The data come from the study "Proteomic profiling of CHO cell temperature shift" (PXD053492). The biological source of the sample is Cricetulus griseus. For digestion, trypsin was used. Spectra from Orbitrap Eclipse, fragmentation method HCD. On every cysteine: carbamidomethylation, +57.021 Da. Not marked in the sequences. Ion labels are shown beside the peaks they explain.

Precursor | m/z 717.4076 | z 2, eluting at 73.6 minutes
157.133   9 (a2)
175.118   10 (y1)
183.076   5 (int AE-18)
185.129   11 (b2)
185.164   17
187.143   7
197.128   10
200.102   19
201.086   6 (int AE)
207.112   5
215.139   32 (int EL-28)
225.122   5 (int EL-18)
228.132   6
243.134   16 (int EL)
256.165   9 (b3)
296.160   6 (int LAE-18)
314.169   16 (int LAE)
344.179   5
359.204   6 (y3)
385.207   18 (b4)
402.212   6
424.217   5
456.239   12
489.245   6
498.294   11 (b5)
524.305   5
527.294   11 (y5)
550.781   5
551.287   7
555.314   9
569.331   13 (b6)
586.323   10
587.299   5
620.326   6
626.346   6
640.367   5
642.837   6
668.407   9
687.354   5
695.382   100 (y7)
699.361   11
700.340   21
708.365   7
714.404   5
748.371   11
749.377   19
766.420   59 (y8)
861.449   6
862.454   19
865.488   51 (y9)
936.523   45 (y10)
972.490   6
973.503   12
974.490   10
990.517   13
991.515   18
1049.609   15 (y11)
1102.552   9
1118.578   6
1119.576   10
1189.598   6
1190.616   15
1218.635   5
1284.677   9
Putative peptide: ALAELAVAPAPAPSR
How sure: secure, 99%
Next best: none found
Modifications: none; Chemical formula: C64H108N18O19; Bond coverage: 10 of 14; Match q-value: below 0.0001; Measured neutral mass: 1432.801 Da; Stretches of unproven order: A1-L2, P9-A10, P11-A12, P13-S14